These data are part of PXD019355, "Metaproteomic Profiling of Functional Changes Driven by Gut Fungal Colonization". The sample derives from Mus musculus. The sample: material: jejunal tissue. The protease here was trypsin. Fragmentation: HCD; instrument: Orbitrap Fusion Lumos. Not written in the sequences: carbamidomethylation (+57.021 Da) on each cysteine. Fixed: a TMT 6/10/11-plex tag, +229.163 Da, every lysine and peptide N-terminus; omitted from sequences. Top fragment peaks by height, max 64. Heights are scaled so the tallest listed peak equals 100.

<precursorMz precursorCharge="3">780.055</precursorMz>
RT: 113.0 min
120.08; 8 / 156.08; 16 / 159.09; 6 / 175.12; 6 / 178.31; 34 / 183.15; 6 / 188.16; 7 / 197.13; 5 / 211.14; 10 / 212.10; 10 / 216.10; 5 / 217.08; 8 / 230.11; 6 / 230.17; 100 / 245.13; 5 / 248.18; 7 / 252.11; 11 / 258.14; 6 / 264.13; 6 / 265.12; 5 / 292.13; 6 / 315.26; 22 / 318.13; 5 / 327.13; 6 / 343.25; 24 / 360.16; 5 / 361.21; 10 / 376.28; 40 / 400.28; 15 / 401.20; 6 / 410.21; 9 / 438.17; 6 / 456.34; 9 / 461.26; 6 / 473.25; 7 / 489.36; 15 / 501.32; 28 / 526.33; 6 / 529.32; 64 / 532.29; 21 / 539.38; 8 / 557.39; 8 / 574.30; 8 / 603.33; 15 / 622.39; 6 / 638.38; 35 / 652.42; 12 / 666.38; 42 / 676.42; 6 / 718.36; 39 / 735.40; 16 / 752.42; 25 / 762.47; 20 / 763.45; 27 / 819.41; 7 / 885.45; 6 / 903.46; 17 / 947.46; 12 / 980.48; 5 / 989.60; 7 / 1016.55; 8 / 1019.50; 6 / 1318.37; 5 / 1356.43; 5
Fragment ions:
120.08 → Imm-F
156.08 → y1
230.17 → cleaved tag
360.16 → y3
461.26 → b3
473.25 → y4
532.29 → b4
603.33 → b5
718.36 → b6
819.41 → b7
947.46 → b8
First choice: SGSAADTQAVADAVTYQLGFH
Confidence: fairly confident
Calculated mass: 2337.1440 Da | Intensity explained: 26% | Bonds covered: 9 of 20 | Peptide ends: one end was not made by the enzyme